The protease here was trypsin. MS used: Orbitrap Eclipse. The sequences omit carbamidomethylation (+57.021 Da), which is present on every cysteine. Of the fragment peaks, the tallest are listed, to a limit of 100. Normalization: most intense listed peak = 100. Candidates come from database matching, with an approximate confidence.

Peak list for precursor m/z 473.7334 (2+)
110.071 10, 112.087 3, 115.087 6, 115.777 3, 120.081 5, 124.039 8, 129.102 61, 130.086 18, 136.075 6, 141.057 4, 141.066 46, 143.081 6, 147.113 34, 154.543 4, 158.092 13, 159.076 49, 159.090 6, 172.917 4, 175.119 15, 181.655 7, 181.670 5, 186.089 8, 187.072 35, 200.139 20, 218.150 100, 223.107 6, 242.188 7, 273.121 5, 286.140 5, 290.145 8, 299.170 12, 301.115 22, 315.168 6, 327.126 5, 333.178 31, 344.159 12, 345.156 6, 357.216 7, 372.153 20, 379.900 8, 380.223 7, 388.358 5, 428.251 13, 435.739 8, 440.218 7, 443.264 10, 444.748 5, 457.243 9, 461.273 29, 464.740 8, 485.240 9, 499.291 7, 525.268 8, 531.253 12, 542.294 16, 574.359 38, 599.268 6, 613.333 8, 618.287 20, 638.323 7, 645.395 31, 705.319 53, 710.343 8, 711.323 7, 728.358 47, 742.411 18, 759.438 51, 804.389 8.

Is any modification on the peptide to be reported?
No modifications to list.

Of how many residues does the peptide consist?
10 residues long.

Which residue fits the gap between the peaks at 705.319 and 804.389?
A difference of 99.070 is observed; it matches valine (V), residue mass 99.068.

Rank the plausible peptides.
AAVSSSGPDR
How sure: 99%
Other possibilities: none close

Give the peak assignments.
m/z 175.119: y1
m/z 290.145: y2
m/z 531.253: y5
m/z 618.287: y6
m/z 705.319: y7
m/z 804.389: y8
m/z 143.081: b2
m/z 158.092: y1-NH3
m/z 273.121: y2-NH3
m/z 344.159: y7-H2O++
m/z 485.240: b6-H2O
m/z 115.087: a2
m/z 112.087: imm. R-NH3
Likely interfering peptide: GENALKDAK [z=2] - y1 147.113, b2 187.072, y2 218.150, b3 301.115, y3 333.178, b4 372.153, y4 461.273, y5 574.359, b6 613.333, y6 645.395, b7 728.358, y7 759.438